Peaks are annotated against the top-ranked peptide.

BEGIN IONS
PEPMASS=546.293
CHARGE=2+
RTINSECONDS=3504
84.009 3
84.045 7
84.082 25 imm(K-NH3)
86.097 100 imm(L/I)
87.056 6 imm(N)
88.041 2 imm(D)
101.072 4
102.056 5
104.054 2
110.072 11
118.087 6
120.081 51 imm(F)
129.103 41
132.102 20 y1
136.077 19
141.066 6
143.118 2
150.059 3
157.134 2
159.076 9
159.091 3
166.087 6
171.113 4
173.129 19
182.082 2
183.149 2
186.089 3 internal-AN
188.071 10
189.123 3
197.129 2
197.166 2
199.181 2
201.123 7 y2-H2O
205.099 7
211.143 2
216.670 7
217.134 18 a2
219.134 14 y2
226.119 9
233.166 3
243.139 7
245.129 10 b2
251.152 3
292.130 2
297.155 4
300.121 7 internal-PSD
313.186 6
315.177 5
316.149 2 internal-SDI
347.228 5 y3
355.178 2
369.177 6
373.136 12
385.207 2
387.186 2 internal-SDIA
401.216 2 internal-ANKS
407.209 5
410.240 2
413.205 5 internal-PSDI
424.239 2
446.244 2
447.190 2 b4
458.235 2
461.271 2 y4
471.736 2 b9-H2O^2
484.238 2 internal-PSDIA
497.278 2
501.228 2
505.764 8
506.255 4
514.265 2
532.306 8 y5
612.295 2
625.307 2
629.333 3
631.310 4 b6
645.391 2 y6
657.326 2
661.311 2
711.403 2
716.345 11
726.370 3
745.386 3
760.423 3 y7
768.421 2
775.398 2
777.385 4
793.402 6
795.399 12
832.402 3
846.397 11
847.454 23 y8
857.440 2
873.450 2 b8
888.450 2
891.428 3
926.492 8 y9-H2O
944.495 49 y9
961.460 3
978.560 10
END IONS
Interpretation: FPSDIANKSL
Estimated probability: 99%
Modifications: none
Elemental formula: C49H78N12O16
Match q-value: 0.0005
Protein match: Selenocysteine insertion sequence-binding protein 2-like (SECISBP2L, Q93073)
Species: Homo sapiens
Neutral mass: 1090.571 Da

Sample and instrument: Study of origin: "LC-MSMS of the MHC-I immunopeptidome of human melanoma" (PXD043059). Origin (species): Homo sapiens. The sample: extract: MHC class I immunoprecipitated peptides. No protease digestion was performed before the peptides were measured. The mass spectrometer was orbitrap.